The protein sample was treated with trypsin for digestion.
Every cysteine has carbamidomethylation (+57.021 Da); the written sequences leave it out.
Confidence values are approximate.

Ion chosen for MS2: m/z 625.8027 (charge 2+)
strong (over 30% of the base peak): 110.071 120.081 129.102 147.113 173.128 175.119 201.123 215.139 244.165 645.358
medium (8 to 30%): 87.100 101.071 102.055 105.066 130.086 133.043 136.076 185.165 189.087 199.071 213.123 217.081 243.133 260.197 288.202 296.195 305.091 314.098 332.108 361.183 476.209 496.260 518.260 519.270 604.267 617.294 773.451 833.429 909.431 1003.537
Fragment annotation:
175.119	y1 +R
288.202	y2 +I
519.270	y4 +AC
833.429	y7 +SNL
1003.537	y9 +GL
305.091	b3 +SCG
617.294	precursor-NH3^2
133.043	C(cam) immonium
Call: SCGLSNLACIR, probability 0.99
Mods: only the fixed ones
Chemical formula: C49H87N17O17S2
Theoretical neutral mass: 1249.5907 Da
Precursor error: +0.1 ppm
Intensity explained: 16%
Backbone bonds with an ion: 6 of 10
Observed mass: 1249.591 Da